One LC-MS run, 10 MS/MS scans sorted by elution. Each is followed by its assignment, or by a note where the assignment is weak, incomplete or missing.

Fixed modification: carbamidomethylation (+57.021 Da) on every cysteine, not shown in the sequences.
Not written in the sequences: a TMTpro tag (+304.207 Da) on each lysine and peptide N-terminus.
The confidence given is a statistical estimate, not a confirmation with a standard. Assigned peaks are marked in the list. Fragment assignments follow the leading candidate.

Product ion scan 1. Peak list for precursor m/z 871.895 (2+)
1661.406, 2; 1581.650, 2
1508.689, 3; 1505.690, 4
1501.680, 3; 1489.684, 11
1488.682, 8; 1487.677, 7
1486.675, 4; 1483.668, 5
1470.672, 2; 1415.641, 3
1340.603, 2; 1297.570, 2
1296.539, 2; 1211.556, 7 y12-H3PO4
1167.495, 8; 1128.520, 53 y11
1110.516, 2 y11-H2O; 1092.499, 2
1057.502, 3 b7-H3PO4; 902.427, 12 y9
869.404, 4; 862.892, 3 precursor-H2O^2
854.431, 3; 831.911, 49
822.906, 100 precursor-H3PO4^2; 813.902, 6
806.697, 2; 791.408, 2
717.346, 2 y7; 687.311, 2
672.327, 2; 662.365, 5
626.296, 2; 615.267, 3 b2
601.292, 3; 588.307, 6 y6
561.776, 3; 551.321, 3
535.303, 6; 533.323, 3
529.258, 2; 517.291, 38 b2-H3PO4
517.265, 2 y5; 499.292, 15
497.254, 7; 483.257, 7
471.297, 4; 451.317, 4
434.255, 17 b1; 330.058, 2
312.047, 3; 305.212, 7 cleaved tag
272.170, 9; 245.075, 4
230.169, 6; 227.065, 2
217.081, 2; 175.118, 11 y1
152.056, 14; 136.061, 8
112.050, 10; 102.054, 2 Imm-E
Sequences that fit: {"ET(+79.97)PEGQEAAAAER": "near certain, 99%"}
Cleavages seen: 7 of 12
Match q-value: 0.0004
Precursor neutral mass: 1741.775 Da

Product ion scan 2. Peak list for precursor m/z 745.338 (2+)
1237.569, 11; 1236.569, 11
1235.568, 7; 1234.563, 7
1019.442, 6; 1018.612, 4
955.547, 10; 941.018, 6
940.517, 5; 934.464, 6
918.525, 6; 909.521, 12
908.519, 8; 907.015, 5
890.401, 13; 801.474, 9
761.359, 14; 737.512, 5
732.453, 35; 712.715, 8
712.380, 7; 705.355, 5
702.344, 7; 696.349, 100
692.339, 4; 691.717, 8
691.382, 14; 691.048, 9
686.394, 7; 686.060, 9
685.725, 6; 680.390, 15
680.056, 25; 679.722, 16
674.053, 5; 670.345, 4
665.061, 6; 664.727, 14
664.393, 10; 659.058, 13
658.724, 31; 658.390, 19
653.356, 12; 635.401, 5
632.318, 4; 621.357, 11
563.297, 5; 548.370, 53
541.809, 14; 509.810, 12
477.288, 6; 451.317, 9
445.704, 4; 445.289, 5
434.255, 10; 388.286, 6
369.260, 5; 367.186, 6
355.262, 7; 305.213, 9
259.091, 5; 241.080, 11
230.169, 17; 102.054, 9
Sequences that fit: no reliable match
Precursor neutral mass: 1488.661 Da

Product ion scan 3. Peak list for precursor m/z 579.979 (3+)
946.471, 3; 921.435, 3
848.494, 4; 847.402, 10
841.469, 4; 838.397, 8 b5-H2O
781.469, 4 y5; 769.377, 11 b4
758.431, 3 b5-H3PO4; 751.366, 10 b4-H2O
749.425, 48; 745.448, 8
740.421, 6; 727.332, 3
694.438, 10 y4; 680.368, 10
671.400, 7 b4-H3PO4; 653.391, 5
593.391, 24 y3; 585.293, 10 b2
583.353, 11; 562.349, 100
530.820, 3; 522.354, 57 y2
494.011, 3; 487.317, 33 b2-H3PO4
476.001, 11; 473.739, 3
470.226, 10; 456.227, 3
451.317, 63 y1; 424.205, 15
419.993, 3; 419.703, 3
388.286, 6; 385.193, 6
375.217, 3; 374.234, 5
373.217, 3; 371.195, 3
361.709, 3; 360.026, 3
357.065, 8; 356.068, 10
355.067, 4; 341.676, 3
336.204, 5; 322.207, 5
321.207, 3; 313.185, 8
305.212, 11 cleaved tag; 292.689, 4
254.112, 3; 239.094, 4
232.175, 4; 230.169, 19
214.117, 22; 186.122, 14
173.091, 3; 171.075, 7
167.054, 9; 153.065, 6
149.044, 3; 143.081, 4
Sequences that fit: {"S(+79.97)LPSSTSTAAK": "very likely, 95%"}
Cleavages seen: 7 of 10
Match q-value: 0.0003
Precursor neutral mass: 1736.915 Da

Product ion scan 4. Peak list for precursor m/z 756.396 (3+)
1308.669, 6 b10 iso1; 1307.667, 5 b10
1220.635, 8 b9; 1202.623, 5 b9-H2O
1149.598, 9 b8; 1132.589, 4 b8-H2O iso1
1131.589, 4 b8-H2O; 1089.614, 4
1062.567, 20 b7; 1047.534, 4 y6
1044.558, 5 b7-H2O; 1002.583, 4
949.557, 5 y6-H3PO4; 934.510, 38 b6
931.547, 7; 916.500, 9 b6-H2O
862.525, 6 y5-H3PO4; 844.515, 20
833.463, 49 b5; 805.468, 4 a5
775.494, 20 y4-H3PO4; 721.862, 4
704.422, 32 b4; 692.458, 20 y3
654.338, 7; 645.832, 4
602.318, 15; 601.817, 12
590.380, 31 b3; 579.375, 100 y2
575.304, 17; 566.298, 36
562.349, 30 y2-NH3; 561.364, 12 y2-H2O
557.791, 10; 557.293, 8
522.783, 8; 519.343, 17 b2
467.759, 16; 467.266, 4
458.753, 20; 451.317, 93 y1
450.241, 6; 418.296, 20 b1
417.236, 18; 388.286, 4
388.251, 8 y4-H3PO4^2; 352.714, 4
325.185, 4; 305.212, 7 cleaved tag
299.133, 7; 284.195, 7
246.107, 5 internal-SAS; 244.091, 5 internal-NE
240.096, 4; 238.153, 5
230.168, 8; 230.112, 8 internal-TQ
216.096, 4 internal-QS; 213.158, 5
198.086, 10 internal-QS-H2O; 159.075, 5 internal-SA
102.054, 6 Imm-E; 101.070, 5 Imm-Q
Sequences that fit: {"LTANETQSASST(+79.97)LQK": "very likely, 95%", "LTANETQSASS(+79.97)TLQK": "long shot, 5%"}
Cleavages seen: 13 of 14
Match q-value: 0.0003
Precursor neutral mass: 2266.166 Da

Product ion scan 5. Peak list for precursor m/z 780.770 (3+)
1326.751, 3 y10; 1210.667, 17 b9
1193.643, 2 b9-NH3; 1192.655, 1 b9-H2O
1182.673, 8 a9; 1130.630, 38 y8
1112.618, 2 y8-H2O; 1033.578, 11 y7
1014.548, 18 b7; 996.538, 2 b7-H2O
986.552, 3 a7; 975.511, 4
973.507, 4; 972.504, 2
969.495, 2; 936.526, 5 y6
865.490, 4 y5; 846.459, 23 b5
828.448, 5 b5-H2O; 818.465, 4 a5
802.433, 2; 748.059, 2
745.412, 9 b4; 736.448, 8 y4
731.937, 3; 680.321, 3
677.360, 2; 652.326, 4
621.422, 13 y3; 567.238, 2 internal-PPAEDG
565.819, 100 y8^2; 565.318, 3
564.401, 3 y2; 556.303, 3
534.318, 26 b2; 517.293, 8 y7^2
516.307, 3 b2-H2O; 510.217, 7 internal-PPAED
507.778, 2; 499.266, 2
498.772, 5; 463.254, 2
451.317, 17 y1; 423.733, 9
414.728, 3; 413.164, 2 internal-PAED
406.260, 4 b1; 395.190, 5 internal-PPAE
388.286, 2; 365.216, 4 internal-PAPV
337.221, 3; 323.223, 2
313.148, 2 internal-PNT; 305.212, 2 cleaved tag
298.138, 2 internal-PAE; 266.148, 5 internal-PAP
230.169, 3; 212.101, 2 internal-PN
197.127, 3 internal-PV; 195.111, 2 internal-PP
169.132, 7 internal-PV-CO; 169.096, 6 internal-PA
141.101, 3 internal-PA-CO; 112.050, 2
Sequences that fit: {"TQPNTPAPVPPAEDGIK": "near certain, 99%"}
Cleavages seen: 13 of 16
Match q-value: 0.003
Precursor neutral mass: 2339.288 Da

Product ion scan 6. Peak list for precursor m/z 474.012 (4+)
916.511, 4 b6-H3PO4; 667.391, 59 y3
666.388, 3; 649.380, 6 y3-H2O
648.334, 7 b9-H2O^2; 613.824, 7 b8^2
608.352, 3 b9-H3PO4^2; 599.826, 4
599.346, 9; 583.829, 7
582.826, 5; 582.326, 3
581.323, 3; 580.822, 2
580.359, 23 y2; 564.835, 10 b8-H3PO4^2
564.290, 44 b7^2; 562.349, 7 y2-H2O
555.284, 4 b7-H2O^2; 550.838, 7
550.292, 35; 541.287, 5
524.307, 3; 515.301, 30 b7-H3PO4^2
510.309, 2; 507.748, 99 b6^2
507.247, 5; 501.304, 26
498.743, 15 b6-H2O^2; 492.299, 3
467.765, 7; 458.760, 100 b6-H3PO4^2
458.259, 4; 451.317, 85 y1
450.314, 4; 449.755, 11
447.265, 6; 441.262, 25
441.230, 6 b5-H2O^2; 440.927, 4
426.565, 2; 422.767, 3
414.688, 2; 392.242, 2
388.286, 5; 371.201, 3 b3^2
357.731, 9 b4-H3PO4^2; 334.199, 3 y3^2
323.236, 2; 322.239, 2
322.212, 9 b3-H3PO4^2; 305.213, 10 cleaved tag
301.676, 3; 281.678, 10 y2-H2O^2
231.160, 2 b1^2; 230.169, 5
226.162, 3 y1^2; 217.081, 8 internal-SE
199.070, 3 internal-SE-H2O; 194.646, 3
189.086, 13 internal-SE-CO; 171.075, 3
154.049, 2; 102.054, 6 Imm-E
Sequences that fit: {"RLS(+79.97)ASDIVSEK": "near certain, 98%"}
Cleavages seen: 7 of 10
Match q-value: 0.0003
Precursor neutral mass: 1892.019 Da

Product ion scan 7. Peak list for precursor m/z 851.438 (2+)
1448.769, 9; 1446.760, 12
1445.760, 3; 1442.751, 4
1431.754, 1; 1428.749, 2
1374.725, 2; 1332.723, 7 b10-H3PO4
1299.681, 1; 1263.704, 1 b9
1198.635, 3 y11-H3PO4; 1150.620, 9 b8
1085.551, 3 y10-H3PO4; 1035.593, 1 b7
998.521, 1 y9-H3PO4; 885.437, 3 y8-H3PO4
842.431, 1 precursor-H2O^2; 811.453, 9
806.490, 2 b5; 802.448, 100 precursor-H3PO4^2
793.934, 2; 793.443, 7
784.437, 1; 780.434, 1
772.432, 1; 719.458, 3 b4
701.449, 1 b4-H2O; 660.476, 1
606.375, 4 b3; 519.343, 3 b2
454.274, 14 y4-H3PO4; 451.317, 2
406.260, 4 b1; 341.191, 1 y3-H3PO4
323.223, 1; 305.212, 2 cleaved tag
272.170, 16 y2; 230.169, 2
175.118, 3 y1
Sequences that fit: {"TLSISTQDLS(+79.97)PR": "near certain, 98%"}
Cleavages seen: 10 of 11
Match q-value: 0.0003
Precursor neutral mass: 1700.861 Da

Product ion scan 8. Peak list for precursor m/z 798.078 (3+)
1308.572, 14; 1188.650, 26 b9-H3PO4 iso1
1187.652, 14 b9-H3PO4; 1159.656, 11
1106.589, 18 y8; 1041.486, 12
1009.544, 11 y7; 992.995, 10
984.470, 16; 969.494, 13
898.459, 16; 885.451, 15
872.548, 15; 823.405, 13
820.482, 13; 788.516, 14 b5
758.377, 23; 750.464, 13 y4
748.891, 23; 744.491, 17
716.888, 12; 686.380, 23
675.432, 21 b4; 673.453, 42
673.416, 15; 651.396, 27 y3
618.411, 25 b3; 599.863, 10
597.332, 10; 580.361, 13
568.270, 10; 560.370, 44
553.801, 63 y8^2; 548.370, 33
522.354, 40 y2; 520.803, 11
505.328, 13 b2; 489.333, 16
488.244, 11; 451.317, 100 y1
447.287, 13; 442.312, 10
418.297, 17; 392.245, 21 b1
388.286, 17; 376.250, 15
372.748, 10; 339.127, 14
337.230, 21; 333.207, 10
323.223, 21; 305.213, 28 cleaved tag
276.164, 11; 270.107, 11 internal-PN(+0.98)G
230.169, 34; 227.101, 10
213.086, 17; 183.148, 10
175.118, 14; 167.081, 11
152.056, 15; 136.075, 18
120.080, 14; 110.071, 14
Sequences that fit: {"SLLGLS(+79.97)NSEPN(+0.98)GSVEAK picked at isotope +1": "very likely, 90%"}
Cleavages seen: 11 of 16
Precursor neutral mass: 2391.212 Da (M+1 peak)

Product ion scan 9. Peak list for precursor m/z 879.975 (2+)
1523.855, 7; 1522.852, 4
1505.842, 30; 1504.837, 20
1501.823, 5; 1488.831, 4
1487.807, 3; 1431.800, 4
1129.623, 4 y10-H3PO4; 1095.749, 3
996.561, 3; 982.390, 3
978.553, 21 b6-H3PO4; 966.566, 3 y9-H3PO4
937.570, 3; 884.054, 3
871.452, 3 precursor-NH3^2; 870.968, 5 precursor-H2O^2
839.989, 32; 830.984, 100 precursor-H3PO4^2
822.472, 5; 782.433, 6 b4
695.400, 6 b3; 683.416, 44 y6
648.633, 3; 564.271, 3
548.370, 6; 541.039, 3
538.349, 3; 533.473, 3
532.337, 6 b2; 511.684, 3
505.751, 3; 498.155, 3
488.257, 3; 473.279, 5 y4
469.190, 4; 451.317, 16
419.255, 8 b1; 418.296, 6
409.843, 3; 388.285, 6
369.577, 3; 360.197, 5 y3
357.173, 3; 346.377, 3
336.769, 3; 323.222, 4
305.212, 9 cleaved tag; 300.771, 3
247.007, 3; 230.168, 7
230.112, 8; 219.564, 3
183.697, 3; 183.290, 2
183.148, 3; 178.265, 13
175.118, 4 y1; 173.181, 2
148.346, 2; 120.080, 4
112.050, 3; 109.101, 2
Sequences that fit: {"NIYSLT(+79.97)PLLGQR": "near certain, 98%"}
Cleavages seen: 8 of 11
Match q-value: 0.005
Precursor neutral mass: 1757.935 Da

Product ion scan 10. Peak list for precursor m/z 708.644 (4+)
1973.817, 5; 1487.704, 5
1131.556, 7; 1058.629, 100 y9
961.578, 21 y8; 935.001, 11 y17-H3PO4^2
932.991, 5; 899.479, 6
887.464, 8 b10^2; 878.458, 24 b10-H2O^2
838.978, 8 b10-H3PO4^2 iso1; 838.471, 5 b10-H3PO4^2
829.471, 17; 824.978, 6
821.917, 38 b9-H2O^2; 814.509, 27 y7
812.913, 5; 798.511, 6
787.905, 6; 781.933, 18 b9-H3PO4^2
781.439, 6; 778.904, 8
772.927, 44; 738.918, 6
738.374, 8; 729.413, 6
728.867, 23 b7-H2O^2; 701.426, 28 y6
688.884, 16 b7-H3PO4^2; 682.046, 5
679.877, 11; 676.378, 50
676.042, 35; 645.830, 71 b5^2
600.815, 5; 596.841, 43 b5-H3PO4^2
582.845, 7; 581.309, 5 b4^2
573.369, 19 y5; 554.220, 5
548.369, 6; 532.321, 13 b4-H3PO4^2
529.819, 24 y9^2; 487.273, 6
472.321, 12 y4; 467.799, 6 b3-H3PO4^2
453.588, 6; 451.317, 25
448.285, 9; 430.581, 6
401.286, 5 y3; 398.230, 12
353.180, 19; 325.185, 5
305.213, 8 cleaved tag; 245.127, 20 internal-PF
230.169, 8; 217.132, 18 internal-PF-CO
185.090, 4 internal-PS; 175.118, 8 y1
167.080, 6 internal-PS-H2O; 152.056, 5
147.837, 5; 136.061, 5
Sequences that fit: {"QKS(+79.97)EEPSVSLPFLQTALLR": "likely, 65%", "QKS(+79.97)EEPSVSIPFLQTALLR": "long shot, 15%"}
Precursor neutral mass: 2830.547 Da

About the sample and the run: Sample conditions: fraction: 1. Proteins were cut into peptides with trypsin. The fragments were produced by HCD.